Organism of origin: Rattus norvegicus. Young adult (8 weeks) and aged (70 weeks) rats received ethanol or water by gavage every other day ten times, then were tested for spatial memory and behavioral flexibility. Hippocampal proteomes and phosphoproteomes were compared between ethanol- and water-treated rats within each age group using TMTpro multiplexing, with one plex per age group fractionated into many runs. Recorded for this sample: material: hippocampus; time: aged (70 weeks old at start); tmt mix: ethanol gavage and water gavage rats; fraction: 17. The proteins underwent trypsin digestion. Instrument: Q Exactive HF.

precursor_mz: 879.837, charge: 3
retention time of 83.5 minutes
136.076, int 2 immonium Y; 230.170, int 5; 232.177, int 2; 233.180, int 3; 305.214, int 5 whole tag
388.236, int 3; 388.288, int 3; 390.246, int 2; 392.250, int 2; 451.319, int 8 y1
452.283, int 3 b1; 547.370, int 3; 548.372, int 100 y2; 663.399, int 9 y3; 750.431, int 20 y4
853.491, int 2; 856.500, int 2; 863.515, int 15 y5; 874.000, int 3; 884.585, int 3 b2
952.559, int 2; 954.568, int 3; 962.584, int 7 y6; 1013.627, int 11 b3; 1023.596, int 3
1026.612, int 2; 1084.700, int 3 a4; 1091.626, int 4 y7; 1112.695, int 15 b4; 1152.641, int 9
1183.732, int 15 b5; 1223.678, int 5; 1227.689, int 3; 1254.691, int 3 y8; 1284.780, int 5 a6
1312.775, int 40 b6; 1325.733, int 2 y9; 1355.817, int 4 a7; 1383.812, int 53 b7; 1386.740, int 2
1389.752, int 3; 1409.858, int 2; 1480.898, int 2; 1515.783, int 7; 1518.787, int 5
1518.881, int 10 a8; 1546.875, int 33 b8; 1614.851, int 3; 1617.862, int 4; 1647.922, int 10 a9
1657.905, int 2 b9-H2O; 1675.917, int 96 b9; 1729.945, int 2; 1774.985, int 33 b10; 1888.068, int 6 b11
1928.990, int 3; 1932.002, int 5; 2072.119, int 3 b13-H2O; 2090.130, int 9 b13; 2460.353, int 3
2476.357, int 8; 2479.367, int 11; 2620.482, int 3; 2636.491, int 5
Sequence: (+304.21)-FK(+304.21)EVAEAYEVLSDPK(+304.21) 0.99
Modified residues: a TMTpro tag on the N-terminus, a TMTpro tag on K2 and a TMTpro tag on K15 | Molecular formula: C103[13C]21H196N20[15N]6O35 | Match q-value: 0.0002 | From protein: DnaJ (Hsp40) homolog, subfamily B, member 4 (Dnajb4, A0A9K3Y755) | Location: 45-59 | Taxon: Rattus norvegicus | Measured neutral mass: 2636.489 Da